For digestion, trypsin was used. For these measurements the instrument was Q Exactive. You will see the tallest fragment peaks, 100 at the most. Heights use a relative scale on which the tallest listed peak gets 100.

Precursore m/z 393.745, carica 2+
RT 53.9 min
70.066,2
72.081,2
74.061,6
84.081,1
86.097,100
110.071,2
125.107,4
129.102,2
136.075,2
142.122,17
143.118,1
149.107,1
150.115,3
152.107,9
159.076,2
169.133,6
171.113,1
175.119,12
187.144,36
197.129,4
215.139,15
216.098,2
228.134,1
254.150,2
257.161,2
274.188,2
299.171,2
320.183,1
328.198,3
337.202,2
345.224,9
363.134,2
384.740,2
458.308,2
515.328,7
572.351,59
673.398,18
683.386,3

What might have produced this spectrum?
LTGGLAVR, 99%

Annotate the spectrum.
imm. V (72.081) | imm. T (74.061) | imm. L/I (86.097) | int GL-CO (143.118) | int TG (159.076) | int GL (171.113) | y1 (175.119) | a2 (187.144) | b2-H2O (197.129) | b2 (215.139) | int TGG (216.098) | int GGL (228.134) | b3-H2O (254.150) | y2-NH3 (257.161) | y2 (274.188) | int GGLA (299.171) | y3-NH3 (328.198) | y7^2+ (337.202) | y3 (345.224) | prec-H2O^2+ (384.740) | y4 (458.308) | y5 (515.328) | y6 (572.351) | y7 (673.398)

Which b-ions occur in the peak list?
b2.

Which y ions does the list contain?
y1, y2, y3, y4, y5, y6 and y7.

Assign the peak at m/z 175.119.
m/z 175.119 is y1: the last residue (R), charge 1+.